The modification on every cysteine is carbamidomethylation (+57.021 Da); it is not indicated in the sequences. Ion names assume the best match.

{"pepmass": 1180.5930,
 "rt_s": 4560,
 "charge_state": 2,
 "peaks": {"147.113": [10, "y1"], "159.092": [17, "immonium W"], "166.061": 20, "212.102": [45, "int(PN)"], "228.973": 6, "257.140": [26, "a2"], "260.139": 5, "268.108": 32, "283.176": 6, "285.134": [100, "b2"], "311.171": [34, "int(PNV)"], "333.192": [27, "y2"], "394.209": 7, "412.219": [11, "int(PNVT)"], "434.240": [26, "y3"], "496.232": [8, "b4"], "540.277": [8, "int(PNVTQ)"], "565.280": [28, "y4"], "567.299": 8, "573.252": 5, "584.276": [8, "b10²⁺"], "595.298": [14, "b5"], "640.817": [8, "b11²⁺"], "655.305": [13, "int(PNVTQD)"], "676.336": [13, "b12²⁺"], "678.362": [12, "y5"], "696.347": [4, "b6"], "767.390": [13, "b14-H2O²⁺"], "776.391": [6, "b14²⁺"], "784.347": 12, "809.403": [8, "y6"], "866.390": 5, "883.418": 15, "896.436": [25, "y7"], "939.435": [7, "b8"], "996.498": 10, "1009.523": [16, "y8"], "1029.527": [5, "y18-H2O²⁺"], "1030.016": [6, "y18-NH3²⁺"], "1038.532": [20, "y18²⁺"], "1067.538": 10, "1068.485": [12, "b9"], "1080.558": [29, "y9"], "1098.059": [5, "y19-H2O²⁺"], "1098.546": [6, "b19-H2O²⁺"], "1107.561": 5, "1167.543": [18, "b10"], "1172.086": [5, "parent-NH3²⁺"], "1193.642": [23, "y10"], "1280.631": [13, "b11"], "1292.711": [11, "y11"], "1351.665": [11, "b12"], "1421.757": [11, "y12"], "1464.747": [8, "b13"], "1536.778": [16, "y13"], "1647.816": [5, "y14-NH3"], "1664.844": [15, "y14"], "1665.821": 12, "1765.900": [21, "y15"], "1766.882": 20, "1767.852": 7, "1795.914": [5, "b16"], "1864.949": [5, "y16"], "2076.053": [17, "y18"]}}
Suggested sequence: FHPNVTQDEVIALSMIMTWK (99%)
Formula: C107H166N26O30S2; Explained intensity: 80%; Bond coverage: 17 of 19; Measured neutral mass: 2359.171 Da

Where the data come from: Sample details: organism: Metallosphaera javensis; material: whole cells; treatment: none (host monoculture). The peptides result from digestion with trypsin. Fragmentation was carried out by HCD, with Orbitrap Exploris 480 as the instrument.